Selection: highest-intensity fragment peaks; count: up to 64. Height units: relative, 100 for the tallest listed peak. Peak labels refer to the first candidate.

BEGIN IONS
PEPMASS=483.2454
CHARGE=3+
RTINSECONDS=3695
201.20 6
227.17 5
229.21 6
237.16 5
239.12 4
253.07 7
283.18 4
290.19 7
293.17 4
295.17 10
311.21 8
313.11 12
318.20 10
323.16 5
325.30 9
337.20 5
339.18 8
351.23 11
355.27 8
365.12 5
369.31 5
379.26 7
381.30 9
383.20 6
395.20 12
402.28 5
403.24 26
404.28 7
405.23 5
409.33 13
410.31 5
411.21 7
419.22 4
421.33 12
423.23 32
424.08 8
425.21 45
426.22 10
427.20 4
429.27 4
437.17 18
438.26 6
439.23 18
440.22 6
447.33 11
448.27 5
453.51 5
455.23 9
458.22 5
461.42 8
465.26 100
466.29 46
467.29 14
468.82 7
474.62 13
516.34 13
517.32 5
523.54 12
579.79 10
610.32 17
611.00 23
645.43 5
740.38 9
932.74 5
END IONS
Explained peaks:
290.19 → y2
645.43 → y5
423.23 → y7(2+)
610.32 → y11(2+)
229.21 → b2
402.28 → b8(2+)
579.79 → b11(2+)
201.20 → a2
403.24 → y3 or b4
516.34 → y4 or b5
523.54 → y9(2+) or b10(2+)
Peptide: DISSLSAEELLDR (99%)
Elemental formula: C60H102N16O25 | Share of listed intensity explained: 19% | Cleavages seen: 4 of 12 | Observed mass: 1446.714 Da | Residues the ladder does not order: D1-I2, S3-S6, A7-E8, E9-L11, D12-R13

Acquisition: Conditions of this sample: run type: fraction series; organism: Methanosaeta and Candidatus Velamenicoccus archaeovorus (enrichment culture); material: cells; medium: methanogenic medium with limonene as carbon source; fraction: gel slice 02. The digesting enzyme was trypsin. Instrument: LTQ Orbitrap Velos (fragmentation by CID). MS2 resolution: low (0.5 m/z tolerance).